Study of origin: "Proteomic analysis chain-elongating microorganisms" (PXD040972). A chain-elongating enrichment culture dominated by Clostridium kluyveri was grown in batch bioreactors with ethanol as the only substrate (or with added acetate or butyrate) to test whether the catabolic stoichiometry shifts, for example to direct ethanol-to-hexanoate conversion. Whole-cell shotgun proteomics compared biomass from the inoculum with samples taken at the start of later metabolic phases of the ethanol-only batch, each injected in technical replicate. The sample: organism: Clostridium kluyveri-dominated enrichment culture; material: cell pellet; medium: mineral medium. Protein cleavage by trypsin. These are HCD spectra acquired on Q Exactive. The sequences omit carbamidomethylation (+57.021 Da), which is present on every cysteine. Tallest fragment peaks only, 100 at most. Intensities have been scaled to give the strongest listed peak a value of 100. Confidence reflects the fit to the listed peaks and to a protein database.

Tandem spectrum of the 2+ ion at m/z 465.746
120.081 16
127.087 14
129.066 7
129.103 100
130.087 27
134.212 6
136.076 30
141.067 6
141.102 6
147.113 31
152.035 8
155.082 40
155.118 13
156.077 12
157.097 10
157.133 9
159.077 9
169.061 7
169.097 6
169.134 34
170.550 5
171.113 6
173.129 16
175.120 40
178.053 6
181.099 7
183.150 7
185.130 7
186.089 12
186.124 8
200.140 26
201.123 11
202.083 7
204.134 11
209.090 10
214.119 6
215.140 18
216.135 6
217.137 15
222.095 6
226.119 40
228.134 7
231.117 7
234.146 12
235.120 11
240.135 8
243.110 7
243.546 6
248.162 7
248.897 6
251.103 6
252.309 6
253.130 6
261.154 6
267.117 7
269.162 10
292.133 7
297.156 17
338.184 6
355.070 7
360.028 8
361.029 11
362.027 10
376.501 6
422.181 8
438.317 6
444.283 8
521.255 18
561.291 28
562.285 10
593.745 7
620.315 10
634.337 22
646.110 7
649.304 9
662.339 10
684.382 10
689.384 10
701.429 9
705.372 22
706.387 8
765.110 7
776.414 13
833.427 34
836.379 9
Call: PGAAIVSCR (confidence 99%)
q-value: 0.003; Precursor neutral mass: 929.477 Da
Assigned peaks: 175.120 -> y1+, 422.181 -> y3+, 521.255 -> y4+, 634.337 -> y5+, 705.372 -> y6+, 776.414 -> y7+, 833.427 -> y8+, 155.082 -> b2+, 226.119 -> b3+, 297.156 -> b4+, 127.087 -> a2+, 269.162 -> a4+